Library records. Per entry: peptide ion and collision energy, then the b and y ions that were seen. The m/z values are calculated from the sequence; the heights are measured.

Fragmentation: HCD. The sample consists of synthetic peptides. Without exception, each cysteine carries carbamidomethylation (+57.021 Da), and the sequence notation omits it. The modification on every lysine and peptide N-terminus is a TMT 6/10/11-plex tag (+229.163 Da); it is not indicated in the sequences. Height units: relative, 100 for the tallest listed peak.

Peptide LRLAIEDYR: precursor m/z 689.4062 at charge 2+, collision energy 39
175.119 49 <y(1)>
338.182 100 <y(2)>
342.242 1 <b(4)++>
343.254 12 <b(1)>
453.209 4 <y(3)>
463.305 2 <b(6)++>
499.355 5 <b(2)>
520.819 8 <b(7)++>
612.439 2 <b(3)>
683.477 3 <b(4)>
766.373 2 <y(6)>
796.561 2 <b(5)>
879.457 3 <y(7)>
925.603 5 <b(6)>
1040.630 17 <b(7)>

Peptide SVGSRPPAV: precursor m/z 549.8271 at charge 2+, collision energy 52
118.086 3 <y(1)>
189.123 11 <y(2)>
286.176 83 <y(3)>
317.202 58 <b(1)>
358.716 4 <b(5)++>
383.229 100 <y(4)>
416.271 41 <b(2)>
473.292 48 <b(3)>
539.330 3 <y(5)>
560.324 23 <b(4)>
626.362 2 <y(6)>
683.383 8 <y(7)>
782.452 2 <y(8)>

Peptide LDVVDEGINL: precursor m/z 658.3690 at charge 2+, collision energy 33
132.102 5 <y(1)>
246.145 37 <y(2)>
343.254 46 <b(1)>
359.229 1 <y(3)>
458.281 11 <b(2)>
557.350 22 <b(3)>
656.418 40 <b(4)>
771.445 40 <b(5)>
900.488 21 <b(6)>
957.509 100 <b(7)>
1070.593 29 <b(8)>
1184.636 3 <b(9)>

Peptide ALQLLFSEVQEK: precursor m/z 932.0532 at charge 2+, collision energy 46
301.207 91 <b(1)>
376.276 25 <y(1)>
414.291 63 <b(2)>
505.318 13 <y(2)>
542.350 100 <b(3)>
633.377 9 <y(3)>
655.434 38 <b(4)>
732.445 5 <y(4)>
768.518 15 <b(5)>
861.488 1 <y(5)>
915.586 5 <b(6)>
948.520 2 <y(6)>
1002.619 2 <b(7)>
1095.588 1 <y(7)>
1131.661 1 <b(8)>